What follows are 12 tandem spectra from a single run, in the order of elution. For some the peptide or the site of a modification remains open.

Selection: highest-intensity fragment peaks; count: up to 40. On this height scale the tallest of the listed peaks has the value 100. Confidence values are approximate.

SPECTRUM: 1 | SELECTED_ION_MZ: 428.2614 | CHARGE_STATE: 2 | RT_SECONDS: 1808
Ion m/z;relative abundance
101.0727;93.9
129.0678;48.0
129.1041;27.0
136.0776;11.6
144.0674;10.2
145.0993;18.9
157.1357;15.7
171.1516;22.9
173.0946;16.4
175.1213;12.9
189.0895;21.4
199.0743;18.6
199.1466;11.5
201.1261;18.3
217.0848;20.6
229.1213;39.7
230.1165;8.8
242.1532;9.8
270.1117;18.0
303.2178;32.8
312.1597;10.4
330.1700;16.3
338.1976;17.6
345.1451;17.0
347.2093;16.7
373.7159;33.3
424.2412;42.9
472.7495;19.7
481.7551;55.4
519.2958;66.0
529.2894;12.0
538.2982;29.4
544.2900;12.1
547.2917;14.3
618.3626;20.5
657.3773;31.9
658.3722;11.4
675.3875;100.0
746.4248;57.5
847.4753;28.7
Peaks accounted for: 175.12 is y1 | 544.29 is y5 | 657.38 is y6 | 199.15 is b2 | 171.15 is a2
Putative peptide: VVLTGNPR (0.90)
Theoretical neutral mass: 854.4974 Da
Precursor mass error: +12.7 ppm
Neutral mass: 854.508 Da

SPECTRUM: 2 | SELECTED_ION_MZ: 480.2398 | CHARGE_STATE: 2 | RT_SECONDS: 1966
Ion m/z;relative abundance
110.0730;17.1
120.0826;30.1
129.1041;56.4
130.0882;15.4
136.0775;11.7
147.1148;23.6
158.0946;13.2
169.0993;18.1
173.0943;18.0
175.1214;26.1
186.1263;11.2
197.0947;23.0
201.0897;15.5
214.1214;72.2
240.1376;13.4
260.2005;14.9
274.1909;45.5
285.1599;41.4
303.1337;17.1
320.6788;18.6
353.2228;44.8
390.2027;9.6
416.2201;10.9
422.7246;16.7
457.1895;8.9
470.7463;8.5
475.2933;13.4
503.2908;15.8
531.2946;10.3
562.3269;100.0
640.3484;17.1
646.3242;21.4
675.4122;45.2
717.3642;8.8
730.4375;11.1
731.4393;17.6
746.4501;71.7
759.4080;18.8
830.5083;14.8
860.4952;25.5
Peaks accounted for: 147.11 is y1 | 390.20 is y3 | 503.29 is y4 | 640.35 is y5 | 320.68 is y5^2 | 422.72 is y7^2 | 457.19 is b4 | 129.10 is y1-18 | 130.09 is y1-17 | 110.07 is H immonium | 120.08 is F immonium
Putative peptide: DGFHLNEK (0.99)
Theoretical neutral mass: 958.4508 Da
Precursor mass error: +14.8 ppm
Neutral mass: 958.465 Da
Probable second peptide in the scan: VNAISSGAIK [z=2] - 214.12 is b2 | 260.20 is y2 | 285.16 is b3 | 475.29 is y5 | 562.33 is y6 | 675.41 is y7 | 746.45 is y8 | 860.50 is y9

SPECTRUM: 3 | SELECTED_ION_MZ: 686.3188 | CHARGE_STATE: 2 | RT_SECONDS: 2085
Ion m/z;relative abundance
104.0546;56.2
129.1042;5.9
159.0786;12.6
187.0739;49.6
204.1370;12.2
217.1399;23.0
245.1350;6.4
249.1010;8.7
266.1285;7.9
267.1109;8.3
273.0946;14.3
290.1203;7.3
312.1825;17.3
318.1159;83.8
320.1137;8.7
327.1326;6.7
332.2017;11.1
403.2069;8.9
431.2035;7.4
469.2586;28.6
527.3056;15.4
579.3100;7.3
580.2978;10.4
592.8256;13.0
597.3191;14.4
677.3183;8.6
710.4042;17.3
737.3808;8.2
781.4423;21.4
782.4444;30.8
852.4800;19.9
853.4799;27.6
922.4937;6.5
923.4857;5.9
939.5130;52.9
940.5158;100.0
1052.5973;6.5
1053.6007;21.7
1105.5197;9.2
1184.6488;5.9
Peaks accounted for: 312.18 is y2 | 1105.52 is y9 | 267.11 is b2 | 249.10 is b2-18 | 104.05 is M immonium
Putative peptide: EHGTEFLMDHR (0.60) / anything else (0.40)
Neutral mass: 1370.623 Da

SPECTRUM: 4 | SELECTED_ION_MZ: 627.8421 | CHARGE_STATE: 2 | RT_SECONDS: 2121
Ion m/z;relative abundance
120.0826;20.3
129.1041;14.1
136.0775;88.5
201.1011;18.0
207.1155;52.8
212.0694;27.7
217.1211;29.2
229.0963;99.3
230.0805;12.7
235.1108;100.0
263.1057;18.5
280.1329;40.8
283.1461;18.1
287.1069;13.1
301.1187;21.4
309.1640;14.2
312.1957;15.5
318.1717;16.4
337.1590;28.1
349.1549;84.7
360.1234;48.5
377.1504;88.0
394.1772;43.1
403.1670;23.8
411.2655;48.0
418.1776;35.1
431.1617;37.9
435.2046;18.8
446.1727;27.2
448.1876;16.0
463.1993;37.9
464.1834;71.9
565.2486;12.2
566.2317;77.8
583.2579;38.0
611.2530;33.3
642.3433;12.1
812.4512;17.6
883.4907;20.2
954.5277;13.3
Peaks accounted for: 642.34 is y5 | 812.45 is y7 | 883.49 is y8 | 954.53 is y9
Putative peptide: AGATAAAVWTAHK (0.90)
Theoretical neutral mass: 1253.6517 Da
Precursor mass error: +14.3 ppm
Neutral mass: 1253.670 Da

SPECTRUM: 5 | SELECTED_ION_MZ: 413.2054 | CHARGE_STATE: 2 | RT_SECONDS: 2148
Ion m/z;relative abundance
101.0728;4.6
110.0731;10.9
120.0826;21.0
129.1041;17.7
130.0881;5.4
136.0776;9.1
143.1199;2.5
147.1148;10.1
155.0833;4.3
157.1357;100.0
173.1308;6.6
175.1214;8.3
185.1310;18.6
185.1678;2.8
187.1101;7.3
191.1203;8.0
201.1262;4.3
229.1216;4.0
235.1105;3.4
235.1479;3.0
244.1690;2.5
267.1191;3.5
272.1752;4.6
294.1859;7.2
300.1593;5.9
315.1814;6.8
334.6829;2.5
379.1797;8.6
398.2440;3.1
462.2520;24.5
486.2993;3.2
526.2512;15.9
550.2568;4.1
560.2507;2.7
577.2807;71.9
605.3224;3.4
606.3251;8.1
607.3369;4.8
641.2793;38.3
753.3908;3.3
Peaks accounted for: 175.12 is y1 | 379.18 is y3 | 526.25 is y4 | 641.28 is y5 | 185.13 is b2 | 300.16 is b3 | 315.18 is y3-64 | 462.25 is y4-64 | 577.28 is y5-64 | 157.14 is a2 | 201.13 is internal ID-28 | 229.12 is internal ID | 120.08 is F immonium
Putative peptide: AIDFGM[+15.9949]R (0.98)
Theoretical neutral mass: 824.3851 Da
Precursor mass error: +13.5 ppm
Neutral mass: 824.396 Da

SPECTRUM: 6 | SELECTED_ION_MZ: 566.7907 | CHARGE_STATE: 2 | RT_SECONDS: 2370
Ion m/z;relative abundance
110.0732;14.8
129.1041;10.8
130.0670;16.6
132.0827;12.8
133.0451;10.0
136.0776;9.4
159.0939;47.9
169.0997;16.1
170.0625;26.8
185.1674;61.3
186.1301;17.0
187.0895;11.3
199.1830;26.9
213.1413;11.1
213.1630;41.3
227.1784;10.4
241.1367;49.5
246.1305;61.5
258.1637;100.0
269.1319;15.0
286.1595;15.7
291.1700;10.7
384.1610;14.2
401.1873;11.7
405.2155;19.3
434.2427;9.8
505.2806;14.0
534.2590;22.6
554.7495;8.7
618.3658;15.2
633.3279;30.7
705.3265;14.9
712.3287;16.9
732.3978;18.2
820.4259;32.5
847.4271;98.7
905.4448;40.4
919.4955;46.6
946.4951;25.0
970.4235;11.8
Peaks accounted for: 291.17 is y3 | 405.22 is y4 | 534.26 is y5 | 633.33 is y6 | 732.40 is y7 | 847.43 is y8 | 946.50 is y9 | 286.16 is b2 | 401.19 is b3 | 129.10 is y1-18 | 258.16 is a2 | 159.09 is W immonium
Putative peptide: WVDVVENSGK (0.99)
Theoretical neutral mass: 1131.5560 Da
Precursor mass error: +9.5 ppm
Neutral mass: 1131.567 Da

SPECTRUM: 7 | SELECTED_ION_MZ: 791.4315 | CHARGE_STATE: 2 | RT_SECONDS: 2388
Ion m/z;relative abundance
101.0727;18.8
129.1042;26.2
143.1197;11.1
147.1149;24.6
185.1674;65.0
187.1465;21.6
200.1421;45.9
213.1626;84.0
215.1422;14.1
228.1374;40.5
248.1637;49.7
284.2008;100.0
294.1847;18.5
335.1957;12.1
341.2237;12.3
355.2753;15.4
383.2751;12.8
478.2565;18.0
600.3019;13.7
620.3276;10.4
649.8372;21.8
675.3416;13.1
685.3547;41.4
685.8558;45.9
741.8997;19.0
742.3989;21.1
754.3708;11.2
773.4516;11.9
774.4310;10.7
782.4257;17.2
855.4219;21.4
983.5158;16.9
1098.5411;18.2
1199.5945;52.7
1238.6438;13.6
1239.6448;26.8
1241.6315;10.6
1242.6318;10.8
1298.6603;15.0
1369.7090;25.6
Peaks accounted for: 147.11 is y1 | 248.16 is y2 | 478.26 is y4 | 754.37 is y6 | 855.42 is y7 | 983.52 is y8 | 1098.54 is y9 | 1199.59 is y10 | 600.30 is y10^2 | 1298.66 is y11 | 649.84 is y11^2 | 1369.71 is y12 | 685.35 is y12^2 | 741.90 is y13^2 | 213.16 is b2 | 284.20 is b3 | 129.10 is y1-18 | 185.17 is a2 | 782.43 is parent-18^2 | 685.86 is y12^2 13C | 742.40 is y13^2 13C
Putative peptide: VLAVTDKTFETETK (0.99)
Theoretical neutral mass: 1580.8298 Da
Precursor mass error: +11.8 ppm
Neutral mass: 1580.848 Da

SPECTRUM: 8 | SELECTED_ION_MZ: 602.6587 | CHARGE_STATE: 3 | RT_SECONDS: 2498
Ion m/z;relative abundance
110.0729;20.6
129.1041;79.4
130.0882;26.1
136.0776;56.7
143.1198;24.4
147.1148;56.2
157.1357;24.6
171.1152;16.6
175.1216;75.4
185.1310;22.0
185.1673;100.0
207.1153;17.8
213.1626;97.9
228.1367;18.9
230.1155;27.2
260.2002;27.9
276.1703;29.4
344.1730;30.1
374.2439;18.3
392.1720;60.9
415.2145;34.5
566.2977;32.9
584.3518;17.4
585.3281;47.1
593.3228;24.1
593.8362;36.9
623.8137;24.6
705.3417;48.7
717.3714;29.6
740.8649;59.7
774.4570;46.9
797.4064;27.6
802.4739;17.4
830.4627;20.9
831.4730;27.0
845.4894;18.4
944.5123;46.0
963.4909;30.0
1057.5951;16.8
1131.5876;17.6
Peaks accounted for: 175.12 is y1 | 774.46 is y7 | 845.49 is y8 | 1131.59 is y11 | 566.30 is y11^2 | 623.81 is y12^2 | 705.34 is y13^2 | 740.86 is y14^2 | 797.41 is y15^2 | 213.16 is b2 | 185.17 is a2 | 143.12 is internal GI-28 | 157.14 is internal IA-28 | 171.12 is internal GI | 185.13 is internal IA | 136.08 is Y immonium
Putative peptide: VLIAYDGDNAGIEATKR (0.99)
Theoretical neutral mass: 1804.9319 Da
Precursor mass error: +12.4 ppm
Neutral mass: 1804.954 Da

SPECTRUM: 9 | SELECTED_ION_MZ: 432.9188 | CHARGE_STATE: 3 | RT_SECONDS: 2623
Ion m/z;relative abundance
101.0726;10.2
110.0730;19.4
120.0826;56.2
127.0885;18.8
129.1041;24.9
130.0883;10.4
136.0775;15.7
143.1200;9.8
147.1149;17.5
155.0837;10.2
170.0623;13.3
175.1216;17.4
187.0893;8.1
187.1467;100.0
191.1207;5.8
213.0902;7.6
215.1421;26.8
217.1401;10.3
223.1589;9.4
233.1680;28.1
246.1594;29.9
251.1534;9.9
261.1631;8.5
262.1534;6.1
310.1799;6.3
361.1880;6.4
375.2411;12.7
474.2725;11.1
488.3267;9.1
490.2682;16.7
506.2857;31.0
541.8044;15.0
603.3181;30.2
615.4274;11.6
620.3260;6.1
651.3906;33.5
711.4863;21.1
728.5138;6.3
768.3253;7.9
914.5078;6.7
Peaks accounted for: 147.11 is y1 | 310.18 is y2 | 914.51 is y7 | 506.29 is y8^2 | 541.80 is y9^2 | 215.14 is b2 | 129.10 is y1-18 | 130.09 is y1-17 | 187.15 is a2 | 213.09 is internal PD | 120.08 is F immonium | 136.08 is Y immonium
Putative peptide: TLAPDKLTFYK (0.99)
Theoretical neutral mass: 1295.7125 Da
Precursor mass error: +17.0 ppm
Neutral mass: 1295.735 Da

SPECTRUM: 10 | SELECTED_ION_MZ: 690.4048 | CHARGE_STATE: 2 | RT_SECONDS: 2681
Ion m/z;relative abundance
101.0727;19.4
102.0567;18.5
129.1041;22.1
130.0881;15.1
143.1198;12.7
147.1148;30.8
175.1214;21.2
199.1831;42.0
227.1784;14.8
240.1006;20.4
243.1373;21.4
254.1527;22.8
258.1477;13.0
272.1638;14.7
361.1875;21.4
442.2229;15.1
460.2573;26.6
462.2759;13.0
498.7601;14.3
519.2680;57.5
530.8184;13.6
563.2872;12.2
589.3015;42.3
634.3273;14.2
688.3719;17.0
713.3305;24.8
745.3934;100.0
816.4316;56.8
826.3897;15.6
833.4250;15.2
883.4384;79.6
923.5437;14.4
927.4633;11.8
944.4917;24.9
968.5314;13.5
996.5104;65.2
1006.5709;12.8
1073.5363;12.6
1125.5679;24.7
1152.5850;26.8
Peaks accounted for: 147.11 is y1 | 923.54 is y8 | 462.28 is y8^2 | 243.14 is b2 | 1006.57 is b9 | 129.10 is y1-18 | 130.09 is y1-17 | 258.15 is y2-17 | 101.07 is Q immonium | 102.06 is E immonium
Putative peptide: IETLHADLLVQK (0.90)
Theoretical neutral mass: 1378.7820 Da
Precursor mass error: +9.4 ppm
Neutral mass: 1378.795 Da
Probable second peptide in the scan: RPNTDELGLEQAGVEVGER [z=3] - 175.12 is y1 | 361.19 is y3 | 460.26 is y4 | 589.30 is y5 | 688.37 is y6 | 713.33 is b6 | 745.39 is y7 | 816.43 is y8 | 883.44 is b8 | 944.49 is y9 | 1073.54 is y10 | 1125.57 is b10

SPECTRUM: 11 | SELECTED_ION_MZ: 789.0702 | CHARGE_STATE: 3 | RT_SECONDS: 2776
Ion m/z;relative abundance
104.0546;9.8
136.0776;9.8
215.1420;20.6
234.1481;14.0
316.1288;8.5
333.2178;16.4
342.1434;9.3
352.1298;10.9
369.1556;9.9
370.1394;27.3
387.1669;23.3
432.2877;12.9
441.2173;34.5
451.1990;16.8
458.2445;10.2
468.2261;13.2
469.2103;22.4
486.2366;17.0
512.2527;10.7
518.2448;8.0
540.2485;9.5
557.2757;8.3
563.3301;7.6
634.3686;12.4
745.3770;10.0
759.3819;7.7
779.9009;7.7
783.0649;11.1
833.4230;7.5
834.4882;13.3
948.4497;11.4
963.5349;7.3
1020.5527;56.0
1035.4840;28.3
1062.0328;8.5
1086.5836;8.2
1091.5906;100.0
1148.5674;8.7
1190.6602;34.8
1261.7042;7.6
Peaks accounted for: 833.42 is y7 | 948.45 is y8 | 1035.48 is y9 | 518.24 is y9^2 | 1148.57 is y10 | 1062.03 is y19^2 | 1086.58 is b10 | 215.14 is a2 | 783.06 is parent-18^3 | 104.05 is M immonium
Putative peptide: EIGTDKVTLEMLSDDTENAKR (0.90)
Theoretical neutral mass: 2364.1479 Da
Precursor mass error: +17.3 ppm
Neutral mass: 2364.189 Da

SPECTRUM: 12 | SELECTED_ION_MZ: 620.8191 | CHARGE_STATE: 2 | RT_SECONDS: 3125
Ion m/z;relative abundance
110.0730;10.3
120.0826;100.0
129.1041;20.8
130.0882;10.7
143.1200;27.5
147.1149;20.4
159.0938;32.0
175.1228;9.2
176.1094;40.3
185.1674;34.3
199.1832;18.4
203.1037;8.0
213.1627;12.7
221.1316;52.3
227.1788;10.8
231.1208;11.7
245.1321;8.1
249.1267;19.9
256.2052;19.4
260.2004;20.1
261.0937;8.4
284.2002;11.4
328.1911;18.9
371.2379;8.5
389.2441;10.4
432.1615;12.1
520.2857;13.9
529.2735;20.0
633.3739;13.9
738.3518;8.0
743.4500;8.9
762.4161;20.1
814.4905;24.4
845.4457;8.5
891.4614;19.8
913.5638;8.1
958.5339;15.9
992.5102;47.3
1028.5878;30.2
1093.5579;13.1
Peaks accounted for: 147.11 is y1 | 260.20 is y2 | 389.24 is y3 | 520.29 is y4 | 633.37 is y5 | 762.42 is y6 | 891.46 is y7 | 992.51 is y8 | 1093.56 is y9 | 249.13 is b2 | 129.10 is y1-18 | 130.09 is y1-17 | 371.24 is y3-18 | 221.13 is a2 | 203.10 is internal TT | 261.09 is internal ME | 120.08 is F immonium
Putative peptide: FTTEELMELK (0.99)
Theoretical neutral mass: 1239.6057 Da
Precursor mass error: +14.5 ppm
Neutral mass: 1239.624 Da

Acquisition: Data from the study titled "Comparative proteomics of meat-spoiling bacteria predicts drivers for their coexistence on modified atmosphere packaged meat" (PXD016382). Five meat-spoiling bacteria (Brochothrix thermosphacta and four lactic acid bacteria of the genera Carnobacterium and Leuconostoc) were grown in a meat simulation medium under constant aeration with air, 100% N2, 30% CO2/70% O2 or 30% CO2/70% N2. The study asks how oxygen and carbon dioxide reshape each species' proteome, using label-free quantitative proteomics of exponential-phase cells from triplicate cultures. The sample: material: bacterial cells; medium: meat simulation medium; time: exponential growth phase. Peptides were generated by digestion with trypsin. Acquired on Q Exactive HF-X with HCD.